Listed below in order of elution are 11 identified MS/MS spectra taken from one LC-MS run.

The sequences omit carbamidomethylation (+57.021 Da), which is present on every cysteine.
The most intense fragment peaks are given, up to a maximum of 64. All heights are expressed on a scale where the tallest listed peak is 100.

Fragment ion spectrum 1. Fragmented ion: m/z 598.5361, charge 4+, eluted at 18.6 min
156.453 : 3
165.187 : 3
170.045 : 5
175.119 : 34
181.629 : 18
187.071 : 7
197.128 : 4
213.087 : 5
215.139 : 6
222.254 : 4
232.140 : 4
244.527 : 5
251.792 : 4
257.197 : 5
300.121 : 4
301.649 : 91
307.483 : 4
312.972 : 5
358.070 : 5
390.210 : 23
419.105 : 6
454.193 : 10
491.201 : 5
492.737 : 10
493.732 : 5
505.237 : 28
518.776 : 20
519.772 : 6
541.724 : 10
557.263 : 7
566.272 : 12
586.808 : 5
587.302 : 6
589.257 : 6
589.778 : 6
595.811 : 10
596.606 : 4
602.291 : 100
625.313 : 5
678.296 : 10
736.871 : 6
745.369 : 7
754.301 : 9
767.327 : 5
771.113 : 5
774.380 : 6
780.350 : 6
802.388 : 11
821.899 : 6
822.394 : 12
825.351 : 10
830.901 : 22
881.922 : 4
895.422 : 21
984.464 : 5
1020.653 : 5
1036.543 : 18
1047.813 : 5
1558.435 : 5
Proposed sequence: KKPAPDAQAEPGPSDGGGEPDGSAR
Probability: 0.90
Other possibilities: nothing close
Annotation: y1 at 175.119, int(DA) at 187.071, int(PD) at 213.087, b2 at 257.197, int(PSD) at 300.121, y6(2+) at 301.649, y4 at 390.210, int(PGPSD) at 454.193, y5 at 505.237, b10(2+) at 518.776, b12-H2O(2+) at 586.808, b12-NH3(2+) at 587.302, b12(2+) at 595.811, y6 at 602.291, y15(2+) at 678.296, b15(2+) at 745.369, b17(2+) at 802.388, b18-H2O(2+) at 821.899, b18-NH3(2+) at 822.394, b18(2+) at 830.901, b19(2+) at 895.422, b10 at 1036.543

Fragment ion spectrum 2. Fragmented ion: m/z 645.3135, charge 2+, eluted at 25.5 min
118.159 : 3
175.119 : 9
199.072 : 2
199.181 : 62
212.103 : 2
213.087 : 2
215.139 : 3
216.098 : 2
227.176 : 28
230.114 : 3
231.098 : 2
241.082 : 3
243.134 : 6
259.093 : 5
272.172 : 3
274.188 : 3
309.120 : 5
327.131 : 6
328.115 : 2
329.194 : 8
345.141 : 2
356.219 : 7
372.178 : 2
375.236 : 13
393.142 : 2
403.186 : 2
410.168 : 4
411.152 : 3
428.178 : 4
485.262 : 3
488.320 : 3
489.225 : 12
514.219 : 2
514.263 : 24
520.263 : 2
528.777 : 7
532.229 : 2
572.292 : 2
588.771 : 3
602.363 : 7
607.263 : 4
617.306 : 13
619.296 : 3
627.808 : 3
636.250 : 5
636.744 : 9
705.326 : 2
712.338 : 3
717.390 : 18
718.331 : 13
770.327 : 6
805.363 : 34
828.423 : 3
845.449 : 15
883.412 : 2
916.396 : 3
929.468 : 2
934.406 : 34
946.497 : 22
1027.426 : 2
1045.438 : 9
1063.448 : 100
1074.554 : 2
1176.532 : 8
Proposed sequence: IIEESTQCGPR
Probability: 0.99
Other possibilities: nothing close
Annotation: y1 at 175.119, a2 at 199.181, int(TQ-H2O) at 212.103, int(IE-CO) at 215.139, b2 at 227.176, int(TQ) at 230.114, int(EE-CO) at 231.098, int(EE-H2O) at 241.082, int(IE) at 243.134, int(EE) at 259.093, y2 at 272.172, y3 at 329.194, b3 at 356.219, int(IEE) at 372.178, y7(2+) at 403.186, b4 at 485.262, y4 at 489.225, y9(2+) at 532.229, b5 at 572.292, y10(2+) at 588.771, y6 at 718.331, y7 at 805.363, y8-H2O at 916.396, y8 at 934.406, y9-H2O at 1045.438, y9 at 1063.448, y10 at 1176.532
Further peaks fit a co-eluting peptide: ESQTQDNITVR (2+), giving y2 at 274.188, b3 at 345.141, y3 at 375.236, y4 at 488.320, y5 at 602.363, y6 at 717.390, y7 at 845.449, y8 at 946.497, y9 at 1074.554

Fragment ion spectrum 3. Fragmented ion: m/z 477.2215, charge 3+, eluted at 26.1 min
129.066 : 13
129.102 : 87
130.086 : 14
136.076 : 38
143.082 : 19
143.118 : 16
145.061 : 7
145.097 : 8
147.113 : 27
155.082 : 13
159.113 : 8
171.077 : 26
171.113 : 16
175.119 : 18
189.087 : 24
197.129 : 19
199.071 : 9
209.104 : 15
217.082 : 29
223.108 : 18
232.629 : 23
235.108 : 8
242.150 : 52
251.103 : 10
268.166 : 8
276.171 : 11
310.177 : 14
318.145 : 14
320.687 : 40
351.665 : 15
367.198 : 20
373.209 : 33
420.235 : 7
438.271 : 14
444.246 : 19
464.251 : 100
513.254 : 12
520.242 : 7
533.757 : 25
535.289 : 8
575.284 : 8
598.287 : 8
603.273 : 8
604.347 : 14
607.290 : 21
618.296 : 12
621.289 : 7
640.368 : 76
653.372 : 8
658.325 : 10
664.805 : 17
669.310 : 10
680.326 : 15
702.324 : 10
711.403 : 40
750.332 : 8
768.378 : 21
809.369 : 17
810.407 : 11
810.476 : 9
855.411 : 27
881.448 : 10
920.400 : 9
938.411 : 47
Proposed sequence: TDFKEESEPGYK
Probability: 0.99
Other possibilities: nothing close
Annotation: y1-H2O at 129.102, y1-NH3 at 130.086, imm Y at 136.076, y1 at 147.113, a2 at 189.087, b2-H2O at 199.071, b2 at 217.082, y4(2+) at 232.629, y2 at 310.177, int(PGY) at 318.145, y3 at 367.198, y4 at 464.251, int(DFKE) at 520.242, y9(2+) at 533.757, y5-H2O at 575.284, y10-H2O(2+) at 598.287, b5-H2O at 603.273, y10(2+) at 607.290, b5 at 621.289, y11(2+) at 664.805, y6 at 680.326, b6 at 750.332, y7 at 809.369, y8-H2O at 920.400, y8 at 938.411

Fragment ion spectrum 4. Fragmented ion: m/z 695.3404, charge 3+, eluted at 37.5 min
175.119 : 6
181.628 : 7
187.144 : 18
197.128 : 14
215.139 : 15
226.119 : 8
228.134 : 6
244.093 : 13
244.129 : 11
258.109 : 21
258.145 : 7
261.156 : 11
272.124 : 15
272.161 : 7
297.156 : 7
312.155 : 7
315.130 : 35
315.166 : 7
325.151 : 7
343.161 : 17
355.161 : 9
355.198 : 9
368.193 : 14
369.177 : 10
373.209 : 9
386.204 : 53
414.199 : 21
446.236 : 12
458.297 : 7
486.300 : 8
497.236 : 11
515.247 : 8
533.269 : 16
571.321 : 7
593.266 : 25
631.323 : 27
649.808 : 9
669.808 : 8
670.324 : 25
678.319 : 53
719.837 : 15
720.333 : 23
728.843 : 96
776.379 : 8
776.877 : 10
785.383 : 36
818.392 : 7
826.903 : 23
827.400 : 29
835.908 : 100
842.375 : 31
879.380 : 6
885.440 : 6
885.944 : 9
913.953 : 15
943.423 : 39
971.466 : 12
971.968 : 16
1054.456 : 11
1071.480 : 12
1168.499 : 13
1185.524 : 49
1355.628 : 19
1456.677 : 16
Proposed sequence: AADGVTLTGINQTGDHSGQNK
Probability: 0.99
Other possibilities: nothing close
Annotation: int(TL-CO) at 187.144, int(TL-H2O) at 197.128, int(TL) at 215.139, int(IN) at 228.134, int(ADG) at 244.093, y2-NH3 at 244.129, b3 at 258.109, int(GVT) at 258.145, y2 at 261.156, int(DGV) at 272.124, int(LTG) at 272.161, b4 at 315.130, int(ADGV) at 343.161, int(TLTG) at 373.209, a5 at 386.204, b5 at 414.199, y4 at 446.236, b6-H2O at 497.236, b6 at 515.247, y5 at 533.269, y11(2+) at 593.266, y12(2+) at 649.808, y13-NH3(2+) at 669.808, y6 at 670.324, y13(2+) at 678.319, y14-H2O(2+) at 719.837, y14-NH3(2+) at 720.333, y14(2+) at 728.843, b16(2+) at 776.379, y15-NH3(2+) at 776.877, y15(2+) at 785.383, y16-H2O(2+) at 826.903, y16-NH3(2+) at 827.400, y16(2+) at 835.908, y8 at 842.375, y17(2+) at 885.440, y17(2+)+i at 885.944, y18(2+) at 913.953, y9 at 943.423, y19(2+) at 971.466, y19(2+)+i at 971.968, y10-NH3 at 1054.456, y10 at 1071.480, y11-NH3 at 1168.499, y11 at 1185.524, y13 at 1355.628, y14 at 1456.677

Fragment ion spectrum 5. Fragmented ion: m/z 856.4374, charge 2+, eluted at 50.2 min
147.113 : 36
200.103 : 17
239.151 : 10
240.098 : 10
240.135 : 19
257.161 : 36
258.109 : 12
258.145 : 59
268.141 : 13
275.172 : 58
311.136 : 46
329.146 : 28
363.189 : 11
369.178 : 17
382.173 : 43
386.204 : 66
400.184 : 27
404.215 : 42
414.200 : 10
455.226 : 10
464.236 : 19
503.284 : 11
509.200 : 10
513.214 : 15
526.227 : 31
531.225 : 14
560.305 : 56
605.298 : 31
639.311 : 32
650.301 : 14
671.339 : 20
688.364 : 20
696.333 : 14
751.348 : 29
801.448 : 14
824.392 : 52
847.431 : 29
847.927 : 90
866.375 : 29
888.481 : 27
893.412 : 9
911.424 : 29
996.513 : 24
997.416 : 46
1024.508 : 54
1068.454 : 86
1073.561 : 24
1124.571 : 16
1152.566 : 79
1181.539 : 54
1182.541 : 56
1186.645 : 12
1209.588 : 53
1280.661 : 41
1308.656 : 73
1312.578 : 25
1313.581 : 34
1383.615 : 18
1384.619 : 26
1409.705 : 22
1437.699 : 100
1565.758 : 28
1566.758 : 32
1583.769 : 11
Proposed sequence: [Gln->pyro-Glu]-QREELGQSLQGVEQK
Probability: 0.99
Other possibilities: nothing close
Annotation: y1 at 147.113, int(EQ-H2O) at 240.098, y2-H2O at 257.161, int(EQ) at 258.109, y2-NH3 at 258.145, b2 at 268.141, y2 at 275.172, y3-H2O at 386.204, y3 at 404.215, int(QGVE) at 414.200, y4 at 503.284, b4-NH3 at 509.200, b4 at 526.227, y5 at 560.305, b11(2+) at 605.298, b5 at 639.311, y6-NH3 at 671.339, y6 at 688.364, b6 at 696.333, y7 at 801.448, b7 at 824.392, precursor-H2O(2+) at 847.431, precursor-NH3(2+) at 847.927, y8 at 888.481, b8-H2O at 893.412, b8 at 911.424, a9 at 996.513, b9 at 1024.508, y10 at 1073.561, a10 at 1124.571, b10 at 1152.566, y11 at 1186.645, b11 at 1209.588, a12 at 1280.661, b12 at 1308.656, a13 at 1409.705, b13 at 1437.699, b14 at 1565.758, b14+i at 1566.758
Further peaks fit a co-eluting peptide: EAQAMLAMDTGETSEK (2+), giving b3 at 329.146, y3 at 363.189, b4 at 400.184, y4 at 464.236, b5 at 531.225, y6 at 650.301, y7 at 751.348, y8 at 866.375, y9 at 997.416, y10 at 1068.454, y11 at 1181.539, y12 at 1312.578, y13 at 1383.615

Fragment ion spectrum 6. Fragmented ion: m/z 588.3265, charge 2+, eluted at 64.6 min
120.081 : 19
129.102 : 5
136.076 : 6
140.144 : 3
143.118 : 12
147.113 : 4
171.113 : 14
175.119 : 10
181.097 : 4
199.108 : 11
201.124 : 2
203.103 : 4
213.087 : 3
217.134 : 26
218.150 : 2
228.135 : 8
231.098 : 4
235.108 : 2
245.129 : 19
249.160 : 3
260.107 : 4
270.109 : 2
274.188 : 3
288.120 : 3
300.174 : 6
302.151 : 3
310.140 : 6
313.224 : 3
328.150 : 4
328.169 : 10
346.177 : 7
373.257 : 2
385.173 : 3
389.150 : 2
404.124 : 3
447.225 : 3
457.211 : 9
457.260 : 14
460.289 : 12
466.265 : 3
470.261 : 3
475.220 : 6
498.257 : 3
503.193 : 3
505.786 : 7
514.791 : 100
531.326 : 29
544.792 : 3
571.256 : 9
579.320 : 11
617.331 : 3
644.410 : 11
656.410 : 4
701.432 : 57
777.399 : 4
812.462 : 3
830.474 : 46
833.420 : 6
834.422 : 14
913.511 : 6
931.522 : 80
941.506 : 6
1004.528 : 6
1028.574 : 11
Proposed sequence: FPTEGLASVVR
Probability: 0.99
Other possibilities: nothing close
Annotation: imm F at 120.081, int(GL-CO) at 143.118, int(GL) at 171.113, y1 at 175.119, int(PT-H2O) at 181.097, int(PT) at 199.108, int(TE-CO) at 203.103, int(TE-H2O) at 213.087, a2 at 217.134, int(TE) at 231.098, b2 at 245.129, int(TEG-H2O) at 270.109, y2 at 274.188, int(TEG) at 288.120, int(PTE-H2O) at 310.140, int(PTE) at 328.150, b3-H2O at 328.169, b3 at 346.177, y3 at 373.257, int(PTEG) at 385.173, a4 at 447.225, b4-H2O at 457.211, y9-H2O(2+) at 457.260, y4 at 460.289, y9(2+) at 466.265, b4 at 475.220, int(PTEGL) at 498.257, y10-H2O(2+) at 505.786, y10(2+) at 514.791, y5 at 531.326, precursor-H2O(2+) at 579.320, y6 at 644.410, y7 at 701.432, y8-H2O at 812.462, y8 at 830.474, y9-H2O at 913.511, y9 at 931.522, y10 at 1028.574

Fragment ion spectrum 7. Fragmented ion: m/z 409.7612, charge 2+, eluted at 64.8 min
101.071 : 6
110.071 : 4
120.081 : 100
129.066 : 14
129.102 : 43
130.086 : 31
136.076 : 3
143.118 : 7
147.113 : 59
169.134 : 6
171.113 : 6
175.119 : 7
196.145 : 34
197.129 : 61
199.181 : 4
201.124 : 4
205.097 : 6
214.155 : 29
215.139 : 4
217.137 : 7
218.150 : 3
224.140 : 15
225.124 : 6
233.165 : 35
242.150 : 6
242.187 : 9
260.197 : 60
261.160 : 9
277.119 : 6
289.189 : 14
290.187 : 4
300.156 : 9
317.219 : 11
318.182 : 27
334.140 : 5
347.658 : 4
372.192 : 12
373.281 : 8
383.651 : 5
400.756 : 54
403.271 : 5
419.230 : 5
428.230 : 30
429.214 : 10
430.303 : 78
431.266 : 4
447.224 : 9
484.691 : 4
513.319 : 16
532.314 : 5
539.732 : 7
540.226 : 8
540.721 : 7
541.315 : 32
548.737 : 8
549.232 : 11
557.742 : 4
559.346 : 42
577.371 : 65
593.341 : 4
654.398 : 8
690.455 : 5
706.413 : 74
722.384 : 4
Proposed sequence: QIFGILK
Probability: 0.99
Other possibilities: nothing close
Annotation: a1 at 101.071, imm F at 120.081, y1-H2O at 129.102, y1-NH3 at 130.086, int(GI-CO) at 143.118, y1 at 147.113, int(GI) at 171.113, int(FG) at 205.097, a2 at 214.155, b2-H2O at 224.140, b2-NH3 at 225.124, int(IF-CO) at 233.165, b2 at 242.150, y2-H2O at 242.187, y2 at 260.197, int(IF) at 261.160, y5(2+) at 289.189, int(IFG) at 318.182, b3-NH3 at 372.192, y3 at 373.281, precursor-H2O(2+) at 400.756, b4-H2O at 428.230, b4-NH3 at 429.214, y4 at 430.303, int(IFGI) at 431.266, b5-H2O at 541.315, y5 at 577.371, b6-H2O at 654.398, y6 at 690.455

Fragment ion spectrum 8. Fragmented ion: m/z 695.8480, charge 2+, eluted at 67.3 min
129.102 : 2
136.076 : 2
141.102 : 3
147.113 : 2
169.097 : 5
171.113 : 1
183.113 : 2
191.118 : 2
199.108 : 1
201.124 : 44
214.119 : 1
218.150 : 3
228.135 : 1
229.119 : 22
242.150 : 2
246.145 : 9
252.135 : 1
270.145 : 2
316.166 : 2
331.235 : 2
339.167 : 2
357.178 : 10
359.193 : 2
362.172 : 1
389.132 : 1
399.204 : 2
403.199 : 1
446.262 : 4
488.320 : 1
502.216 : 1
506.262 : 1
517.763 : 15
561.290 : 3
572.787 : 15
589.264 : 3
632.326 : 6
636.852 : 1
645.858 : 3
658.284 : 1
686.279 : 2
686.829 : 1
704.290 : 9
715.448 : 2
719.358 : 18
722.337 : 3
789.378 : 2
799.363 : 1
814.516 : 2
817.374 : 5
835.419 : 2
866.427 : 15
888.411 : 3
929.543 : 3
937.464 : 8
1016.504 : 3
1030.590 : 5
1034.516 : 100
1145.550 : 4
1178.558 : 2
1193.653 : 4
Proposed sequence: DLQPAFSADDIAK
Probability: 0.99
Other possibilities: nothing close
Annotation: y1-H2O at 129.102, int(PA-CO) at 141.102, y1 at 147.113, int(PA) at 169.097, a2 at 201.124, y2 at 218.150, b2 at 229.119, int(LQ) at 242.150, int(PAF) at 316.166, y3 at 331.235, b3-H2O at 339.167, b3 at 357.178, int(SADD) at 389.132, int(PAFS) at 403.199, y4 at 446.262, y10(2+) at 517.763, y5 at 561.290, y11-H2O(2+) at 572.787, int(PAFSAD) at 589.264, y6 at 632.326, y7 at 719.358, y8 at 866.427, y9 at 937.464, y10-H2O at 1016.504, y10 at 1034.516, y11-NH3 at 1145.550
Further peaks fit a co-eluting peptide: TPYTDVNIVTIR (2+), giving b2 at 199.108, b3 at 362.172, y4 at 488.320, y6 at 715.448, y7 at 814.516, y8 at 929.543, y9 at 1030.590, y10 at 1193.653

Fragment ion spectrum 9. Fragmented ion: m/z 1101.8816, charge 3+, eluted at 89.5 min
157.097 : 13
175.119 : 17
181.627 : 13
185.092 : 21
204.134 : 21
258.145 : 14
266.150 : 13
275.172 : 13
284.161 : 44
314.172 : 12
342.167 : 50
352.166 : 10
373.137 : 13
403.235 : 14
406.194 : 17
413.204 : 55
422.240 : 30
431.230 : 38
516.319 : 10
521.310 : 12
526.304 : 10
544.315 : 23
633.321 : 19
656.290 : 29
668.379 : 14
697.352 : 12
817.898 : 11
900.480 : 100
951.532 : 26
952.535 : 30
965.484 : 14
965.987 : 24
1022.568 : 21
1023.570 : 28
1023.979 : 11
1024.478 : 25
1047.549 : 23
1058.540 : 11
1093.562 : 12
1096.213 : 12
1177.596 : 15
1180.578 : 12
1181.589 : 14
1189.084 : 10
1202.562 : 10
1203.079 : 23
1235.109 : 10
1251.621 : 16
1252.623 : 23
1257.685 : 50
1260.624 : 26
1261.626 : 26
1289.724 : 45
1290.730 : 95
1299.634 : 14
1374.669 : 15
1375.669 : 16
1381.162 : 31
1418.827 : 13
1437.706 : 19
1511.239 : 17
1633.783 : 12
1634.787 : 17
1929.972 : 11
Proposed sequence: SPVFLYEDHTGKPGPEEYPLFPGINLSDGK
Probability: 0.90
Other possibilities: nothing close
Annotation: a2 at 157.097, b2 at 185.092, y2 at 204.134, b3-H2O at 266.150, b3 at 284.161, a4 at 403.235, y4 at 406.194, b4 at 431.230, a5 at 516.319, b5-H2O at 526.304, b5 at 544.315, y6 at 633.321, y9 at 900.480, y18(2+) at 965.484, y18(2+)+i at 965.987, b18(2+) at 1023.979, b18(2+)+i at 1024.478, y10 at 1047.549, precursor-NH3(3+) at 1096.213, y12 at 1257.685, b12 at 1374.669, b12+i at 1375.669, y18 at 1929.972

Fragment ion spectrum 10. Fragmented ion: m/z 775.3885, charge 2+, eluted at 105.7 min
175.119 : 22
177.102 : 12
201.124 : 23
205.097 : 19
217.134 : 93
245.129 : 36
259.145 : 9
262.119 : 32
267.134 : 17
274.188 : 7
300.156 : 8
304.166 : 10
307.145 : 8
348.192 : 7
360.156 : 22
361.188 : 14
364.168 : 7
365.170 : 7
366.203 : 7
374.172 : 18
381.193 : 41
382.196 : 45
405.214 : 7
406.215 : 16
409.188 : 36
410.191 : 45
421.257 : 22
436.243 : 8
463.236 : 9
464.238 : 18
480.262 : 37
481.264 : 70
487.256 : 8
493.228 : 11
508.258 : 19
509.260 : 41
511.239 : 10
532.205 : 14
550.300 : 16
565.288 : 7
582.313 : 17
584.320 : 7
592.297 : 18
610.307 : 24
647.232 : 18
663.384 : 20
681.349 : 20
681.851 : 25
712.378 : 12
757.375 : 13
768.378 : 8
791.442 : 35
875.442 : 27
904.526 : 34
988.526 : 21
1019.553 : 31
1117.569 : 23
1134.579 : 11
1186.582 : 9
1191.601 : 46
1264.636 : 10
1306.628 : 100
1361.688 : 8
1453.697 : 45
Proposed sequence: TSPFELYQYFVR
Probability: 0.90
Other possibilities: nothing close
Annotation: y1 at 175.119, y2 at 274.188, y3 at 421.257, y4 at 584.320, y10(2+) at 681.349, y10(2+)+i at 681.851, y5 at 712.378, y6 at 875.442, y7 at 988.526, y8 at 1117.569, y9 at 1264.636, y10 at 1361.688

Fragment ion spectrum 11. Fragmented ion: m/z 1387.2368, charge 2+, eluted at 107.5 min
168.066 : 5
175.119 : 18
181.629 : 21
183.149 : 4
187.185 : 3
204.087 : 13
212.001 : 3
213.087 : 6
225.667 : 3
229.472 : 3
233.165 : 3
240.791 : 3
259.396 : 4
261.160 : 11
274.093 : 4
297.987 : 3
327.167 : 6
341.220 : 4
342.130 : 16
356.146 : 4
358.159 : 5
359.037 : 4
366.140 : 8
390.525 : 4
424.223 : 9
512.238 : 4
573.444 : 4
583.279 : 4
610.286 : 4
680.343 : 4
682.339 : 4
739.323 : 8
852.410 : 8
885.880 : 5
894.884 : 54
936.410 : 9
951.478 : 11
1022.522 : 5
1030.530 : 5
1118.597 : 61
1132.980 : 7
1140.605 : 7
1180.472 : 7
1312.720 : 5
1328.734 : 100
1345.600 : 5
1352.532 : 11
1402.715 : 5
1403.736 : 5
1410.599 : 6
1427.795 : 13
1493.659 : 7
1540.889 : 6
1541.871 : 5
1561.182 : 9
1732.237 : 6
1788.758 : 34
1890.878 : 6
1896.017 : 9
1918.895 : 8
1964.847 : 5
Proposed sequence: LFYAPTAGGPEELVPIPGNTNYAILR
Probability: 0.90
Other possibilities: nothing close
Annotation: y1 at 175.119, a2 at 233.165, b2 at 261.160, int(PTAG) at 327.167, int(PEE) at 356.146, b3 at 424.223, y10 at 1118.597, y12 at 1328.734, y13 at 1427.795, y14 at 1540.889, y17 at 1896.017

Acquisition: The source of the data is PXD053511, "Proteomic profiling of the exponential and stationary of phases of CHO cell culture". The origin of the sample is Cricetulus griseus. Conditions of this sample: strain: CHO-K1GS (non-antibody producing); material: cell pellet; medium: CD FortiCHO with 4 mM L-glutamine; treatment: cycloheximide before harvest; dose: 100 µg/ml for 5 min; time: 96 h (exponential phase). Protein cleavage by trypsin. Spectra from Orbitrap Eclipse, fragmentation method HCD.